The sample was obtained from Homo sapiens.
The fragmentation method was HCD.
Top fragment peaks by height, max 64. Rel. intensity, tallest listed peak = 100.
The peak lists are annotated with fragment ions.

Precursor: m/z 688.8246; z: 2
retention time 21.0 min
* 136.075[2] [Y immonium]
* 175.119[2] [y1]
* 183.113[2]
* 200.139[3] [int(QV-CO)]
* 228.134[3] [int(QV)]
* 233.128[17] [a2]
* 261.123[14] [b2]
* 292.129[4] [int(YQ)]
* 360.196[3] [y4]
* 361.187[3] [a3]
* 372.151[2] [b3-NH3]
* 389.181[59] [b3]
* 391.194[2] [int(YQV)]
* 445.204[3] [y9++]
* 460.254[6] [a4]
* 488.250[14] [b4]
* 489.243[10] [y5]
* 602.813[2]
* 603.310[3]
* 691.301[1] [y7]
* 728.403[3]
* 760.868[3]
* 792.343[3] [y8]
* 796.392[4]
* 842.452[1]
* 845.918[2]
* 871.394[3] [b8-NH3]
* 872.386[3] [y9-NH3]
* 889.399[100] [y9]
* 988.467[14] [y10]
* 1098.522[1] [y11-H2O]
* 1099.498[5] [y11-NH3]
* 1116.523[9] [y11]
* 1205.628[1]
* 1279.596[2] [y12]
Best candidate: PYQVPTSDEGGAR
Probability correct: 0.99
Share of listed intensity explained: 93%; Cleavages seen: 9 of 12; From protein: Calcium-binding and coiled-coil domain-containing protein 2 (CALCOCO2, Q13137); Position in protein: 357-369; Organism: Homo sapiens